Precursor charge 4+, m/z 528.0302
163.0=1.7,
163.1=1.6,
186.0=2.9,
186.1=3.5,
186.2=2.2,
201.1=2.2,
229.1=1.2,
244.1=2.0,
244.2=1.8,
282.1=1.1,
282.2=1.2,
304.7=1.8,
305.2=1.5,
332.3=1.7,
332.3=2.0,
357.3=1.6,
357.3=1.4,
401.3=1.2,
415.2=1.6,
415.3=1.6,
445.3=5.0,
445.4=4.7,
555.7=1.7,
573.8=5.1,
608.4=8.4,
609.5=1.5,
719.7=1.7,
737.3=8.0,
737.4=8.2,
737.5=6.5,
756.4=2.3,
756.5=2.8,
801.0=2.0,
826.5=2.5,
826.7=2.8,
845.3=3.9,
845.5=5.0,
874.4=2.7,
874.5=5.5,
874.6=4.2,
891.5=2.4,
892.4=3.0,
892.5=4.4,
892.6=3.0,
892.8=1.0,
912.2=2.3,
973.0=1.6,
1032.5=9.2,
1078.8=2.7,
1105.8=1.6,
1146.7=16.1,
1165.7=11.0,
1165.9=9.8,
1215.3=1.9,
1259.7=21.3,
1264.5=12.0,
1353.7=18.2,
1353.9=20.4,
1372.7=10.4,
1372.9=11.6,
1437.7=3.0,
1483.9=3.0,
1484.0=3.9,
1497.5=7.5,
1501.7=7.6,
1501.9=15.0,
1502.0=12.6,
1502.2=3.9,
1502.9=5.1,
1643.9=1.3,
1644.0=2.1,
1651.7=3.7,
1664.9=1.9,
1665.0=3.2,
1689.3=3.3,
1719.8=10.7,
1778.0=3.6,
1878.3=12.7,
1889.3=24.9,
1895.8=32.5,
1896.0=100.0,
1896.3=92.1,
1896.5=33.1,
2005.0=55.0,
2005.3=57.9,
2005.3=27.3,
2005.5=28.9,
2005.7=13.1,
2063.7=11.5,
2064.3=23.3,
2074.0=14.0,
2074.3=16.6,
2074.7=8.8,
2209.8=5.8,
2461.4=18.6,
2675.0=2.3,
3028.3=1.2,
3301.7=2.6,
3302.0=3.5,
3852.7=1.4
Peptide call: NVDHIEHVSDLLEYLK(cam)K (confidence 60%); alternatively NVDHIEHVSDLLEYLKK(cam) (confidence 15%)
Positional isomers that this scan does not fully resolve.
Fragment annotation (first sequence):
mz,ion
1896.0,y15
1259.7,b11
1146.7,b10
1501.9,b13
1264.5,y10
1372.9,b12
1165.7,y9
608.4,y4
737.4,y5
573.8,b10++
445.3,y3
845.5,b7
1778.0,b15
186.1,a2
1665.0,b14
1483.9,b13-H2O
1078.8,y8
1644.0,y13
332.3,y2
609.5,y4 M+1

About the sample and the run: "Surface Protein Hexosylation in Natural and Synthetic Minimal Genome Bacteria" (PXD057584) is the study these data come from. The study covers Mycoplasmoides genitalium G37 and Mycoplasma mycoides subsp. capri str. GM12. Sample conditions: strain: JCVI-Syn3A; material: membrane-enriched cell fraction; genotype: synthetic minimal genome; medium: SP4 medium with 3 mg/mL maltose; time: stationary phase; extract: trypsin/Lys-C digest, C18 cleanup. The sample was digested using trypsin. Tandem mass spectra were obtained on LTQ Orbitrap Velos Pro. Fragments were measured at unit resolution, so match them within 0.5 m/z.